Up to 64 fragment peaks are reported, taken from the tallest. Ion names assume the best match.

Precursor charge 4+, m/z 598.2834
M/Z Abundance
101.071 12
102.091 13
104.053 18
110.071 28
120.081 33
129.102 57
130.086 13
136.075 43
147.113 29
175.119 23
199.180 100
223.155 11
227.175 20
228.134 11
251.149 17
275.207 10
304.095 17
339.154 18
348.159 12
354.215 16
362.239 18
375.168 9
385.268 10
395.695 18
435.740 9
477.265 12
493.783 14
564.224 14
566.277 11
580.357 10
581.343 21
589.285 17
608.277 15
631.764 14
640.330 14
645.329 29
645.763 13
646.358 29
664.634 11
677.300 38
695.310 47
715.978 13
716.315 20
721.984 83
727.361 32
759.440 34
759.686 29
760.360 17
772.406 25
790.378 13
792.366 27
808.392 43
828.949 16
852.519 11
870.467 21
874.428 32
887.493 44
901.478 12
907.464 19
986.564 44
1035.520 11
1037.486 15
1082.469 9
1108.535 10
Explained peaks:
mz,ion
147.113,y1+ +K
275.207,y2+ +K
362.239,y3+ +S
477.265,y4+ +D
640.330,y5+ +Y
727.361,y6+ +S
874.428,y7+ +F
1037.486,y8+ +Y
1108.535,y9+ +A
664.634,y16+++
1082.469,y18++ +GD
721.984,y18+++
227.175,b2+ +II
129.102,y1-H2O+
130.086,y1-NH3+
199.180,a2+
101.071,imm(Q)
110.071,imm(H)
120.081,imm(F)
136.075,imm(Y)
ID: IIGDNTDKHC(cam)QAYFSYDSKK
Assignment confidence: near certain
Theoretical neutral mass: 2389.1009 Da; Explained intensity: 40%; Bonds covered: 11 of 19; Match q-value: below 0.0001; Observed mass: 2389.104 Da
Apparently also in the isolation window: HLGDGQSIVQIENQKK (3+), giving b2+ 251.149, b6+ 608.277, b7+ 695.310, y6+ 759.440, b8+ 808.392, y7+ 887.493, b9+ 907.464, y8+ 986.564, b10+ 1035.520

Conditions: The digesting enzyme was trypsin. The measurements used Orbitrap Exploris 480 as the mass spectrometer and HCD for fragmentation.